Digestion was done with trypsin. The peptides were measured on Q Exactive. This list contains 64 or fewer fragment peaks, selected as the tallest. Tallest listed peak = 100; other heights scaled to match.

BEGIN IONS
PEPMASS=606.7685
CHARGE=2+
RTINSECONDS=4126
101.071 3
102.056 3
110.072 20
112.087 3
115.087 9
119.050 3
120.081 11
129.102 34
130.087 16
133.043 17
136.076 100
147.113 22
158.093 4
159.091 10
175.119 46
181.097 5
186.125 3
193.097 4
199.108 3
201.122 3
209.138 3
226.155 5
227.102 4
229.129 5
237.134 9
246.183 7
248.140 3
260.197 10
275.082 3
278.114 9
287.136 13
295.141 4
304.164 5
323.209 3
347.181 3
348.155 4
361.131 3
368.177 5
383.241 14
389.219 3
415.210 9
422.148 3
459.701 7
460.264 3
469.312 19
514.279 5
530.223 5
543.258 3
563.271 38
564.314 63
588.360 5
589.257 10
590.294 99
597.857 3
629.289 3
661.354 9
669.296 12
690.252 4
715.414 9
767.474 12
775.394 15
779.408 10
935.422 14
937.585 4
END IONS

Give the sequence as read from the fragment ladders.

With a charge of 2+, the precursor at m/z 606.7685 amounts to 1211.522 Da as a neutral molecule.

y ions read from the C-terminal end; the starting point is water plus a proton (19.018):
y1 147.113: +128.095 = K
y2 246.183: +99.070 = V
y3 383.241: +137.058 = H
y4 514.279: +131.038 = M
y5 661.354: +147.075 = F
y6 775.394: +114.040 = N
y7 935.422: +160.028 = C(+57.02)
The whole peptide (MH+) lies 277.11 above the last y ion, matching a gap, perhaps N + Y

Sequence with mass gaps: [gap 277.11]C(cam)NFMHVK.

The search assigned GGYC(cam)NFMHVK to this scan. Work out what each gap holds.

The gap of 277.11 is GGY, calculated 277.106.
Total: 1211.522 Da calculated, 1211.522 Da from the precursor.

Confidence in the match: 99%
Annotation: {"136.08": "imm(Y)", "129.10": "y1-H2O", "147.11": "y1", "110.07": "imm(H)", "133.04": "imm(C(cam))", "130.09": "y1-NH3", "775.39": "y6", "383.24": "y3", "935.42": "y7", "120.08": "imm(F)", "278.11": "b3", "661.35": "y5", "459.70": "y7-NH3²⁺", "246.18": "y2", "530.22": "internal NFMH", "514.28": "y4", "368.18": "internal MHV", "422.15": "internal C(cam)NF"}